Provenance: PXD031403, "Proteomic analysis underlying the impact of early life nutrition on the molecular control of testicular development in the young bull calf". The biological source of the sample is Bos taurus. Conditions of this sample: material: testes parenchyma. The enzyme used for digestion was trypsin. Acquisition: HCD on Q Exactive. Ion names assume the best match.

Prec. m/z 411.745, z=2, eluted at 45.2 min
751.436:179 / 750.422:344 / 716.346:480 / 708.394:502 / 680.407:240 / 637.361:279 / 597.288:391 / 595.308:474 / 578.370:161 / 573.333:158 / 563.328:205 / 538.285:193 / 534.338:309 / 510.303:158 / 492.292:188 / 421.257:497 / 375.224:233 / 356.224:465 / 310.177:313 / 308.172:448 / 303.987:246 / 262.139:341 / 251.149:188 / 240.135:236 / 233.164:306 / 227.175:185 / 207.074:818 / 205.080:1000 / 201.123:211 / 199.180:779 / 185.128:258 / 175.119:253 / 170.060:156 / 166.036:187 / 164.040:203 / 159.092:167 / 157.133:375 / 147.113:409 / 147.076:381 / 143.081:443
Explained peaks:
143.081,b2
147.076,y1
492.292,y4-H2O
510.303,y4
563.328,b6
680.407,y6
Candidate sequences:
  AAAVHLLQ: 0.90
  LAVYIDK at M+1: 0.05
The fragments do not clearly separate these candidates.
Formula: C37H63N11O10
Share of listed intensity explained: 12%
From protein: Tetratricopeptide repeat protein 38 (TTC38, A0A3Q1M6S8)
Protein's organism: Bos taurus
Observed mass: 821.475 Da
Stretches of unproven order: A3-V4, H5-L6